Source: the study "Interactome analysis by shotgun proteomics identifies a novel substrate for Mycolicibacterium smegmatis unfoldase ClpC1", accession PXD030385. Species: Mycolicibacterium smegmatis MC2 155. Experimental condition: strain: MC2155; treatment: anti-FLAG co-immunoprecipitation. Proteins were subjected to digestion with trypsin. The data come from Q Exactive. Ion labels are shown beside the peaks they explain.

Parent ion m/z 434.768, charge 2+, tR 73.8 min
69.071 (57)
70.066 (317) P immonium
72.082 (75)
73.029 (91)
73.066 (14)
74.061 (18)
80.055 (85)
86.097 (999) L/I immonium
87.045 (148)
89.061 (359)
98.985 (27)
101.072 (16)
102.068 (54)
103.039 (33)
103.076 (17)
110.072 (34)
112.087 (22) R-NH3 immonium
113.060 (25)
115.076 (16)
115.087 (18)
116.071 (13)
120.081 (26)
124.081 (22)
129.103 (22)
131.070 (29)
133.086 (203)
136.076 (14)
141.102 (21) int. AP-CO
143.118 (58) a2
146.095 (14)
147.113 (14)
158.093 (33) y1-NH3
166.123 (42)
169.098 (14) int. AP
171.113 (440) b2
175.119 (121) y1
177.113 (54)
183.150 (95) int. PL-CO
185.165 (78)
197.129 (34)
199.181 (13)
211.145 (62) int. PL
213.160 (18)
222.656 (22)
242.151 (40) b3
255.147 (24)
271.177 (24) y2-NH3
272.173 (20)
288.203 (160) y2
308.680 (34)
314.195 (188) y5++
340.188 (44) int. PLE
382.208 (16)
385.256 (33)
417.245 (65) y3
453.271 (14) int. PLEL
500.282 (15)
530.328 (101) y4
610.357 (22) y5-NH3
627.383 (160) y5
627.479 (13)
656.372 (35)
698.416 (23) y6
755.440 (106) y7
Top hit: IGAPLELR
Confidence: very strong, 99%
Modifications: none | Formula: C39H69N11O11 | Calculated mass: 867.5178 Da | Intensity explained: 62% | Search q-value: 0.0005 | Precursor neutral mass: 867.521 Da